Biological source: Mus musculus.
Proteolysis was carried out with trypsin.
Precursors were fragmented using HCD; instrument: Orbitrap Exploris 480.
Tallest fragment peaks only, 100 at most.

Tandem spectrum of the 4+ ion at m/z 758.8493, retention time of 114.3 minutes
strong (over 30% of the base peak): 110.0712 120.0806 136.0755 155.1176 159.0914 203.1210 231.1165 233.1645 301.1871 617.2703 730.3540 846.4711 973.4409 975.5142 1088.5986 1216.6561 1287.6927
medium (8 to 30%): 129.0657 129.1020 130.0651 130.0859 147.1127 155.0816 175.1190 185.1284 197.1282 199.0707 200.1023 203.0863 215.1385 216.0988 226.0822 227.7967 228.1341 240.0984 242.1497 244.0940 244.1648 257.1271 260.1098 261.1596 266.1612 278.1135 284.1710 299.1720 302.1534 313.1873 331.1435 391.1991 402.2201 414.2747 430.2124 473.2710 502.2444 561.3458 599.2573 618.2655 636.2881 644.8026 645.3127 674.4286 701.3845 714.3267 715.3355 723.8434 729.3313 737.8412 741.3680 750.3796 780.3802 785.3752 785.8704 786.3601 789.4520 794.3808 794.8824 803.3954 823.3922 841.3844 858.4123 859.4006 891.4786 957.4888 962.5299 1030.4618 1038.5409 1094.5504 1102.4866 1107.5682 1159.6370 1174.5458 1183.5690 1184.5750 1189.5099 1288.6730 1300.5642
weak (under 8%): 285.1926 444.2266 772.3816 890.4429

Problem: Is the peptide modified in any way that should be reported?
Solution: No modification to report.

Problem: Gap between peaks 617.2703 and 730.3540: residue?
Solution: Between the peaks lies a gap of 113.0837, matching leucine or isoleucine (L/I), for which the residue mass is 113.0841.

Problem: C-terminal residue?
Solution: K, that is, lysine.

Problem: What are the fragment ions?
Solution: 147.1127 -> y1+ +K, 284.1710 -> y2+ +H, 502.2444 -> y4+ +SM, 617.2703 -> y5+ +D, 730.3540 -> y6+ +L, 859.4006 -> y7+ +E, 973.4409 -> y8+ +N, 1102.4866 -> y9+ +E, 1189.5099 -> y10+ +S, 261.1596 -> b2+ +FL, 1174.5458 -> b9+, 644.8026 -> b10++ +N, 737.8412 -> b11++ +W, 794.3808 -> b12++ +L, 858.4123 -> b13++ +Q, 129.1020 -> y1-H2O+, 130.0859 -> y1-NH3+, 266.1612 -> y2-H2O+, 599.2573 -> y5-H2O+, 841.3844 -> y7-H2O+, 636.2881 -> b10-NH3++, 729.3313 -> b11-NH3++, 785.3752 -> b12-H2O++, 785.8704 -> b12-NH3++, 233.1645 -> a2+, 110.0712 -> imm H, 120.0806 -> imm F, 159.0914 -> imm W, 794.8824 -> b12++ iso1

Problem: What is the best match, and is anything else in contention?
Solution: FLQDHKEFENWLQQSENELDSMHK
Reliability: 99%
Looks chimeric with: VMAGALEGDLFIGPK [z=2] - 231.1165 -> b2+, 244.1648 -> y2+, 301.1871 -> y3+, 302.1534 -> b3+, 430.2124 -> b5+, 789.4520 -> y7+, 846.4711 -> y8+, 975.5142 -> y9+, 1088.5986 -> y10+, 1159.6370 -> y11+, 1216.6561 -> y12+, 1287.6927 -> y13+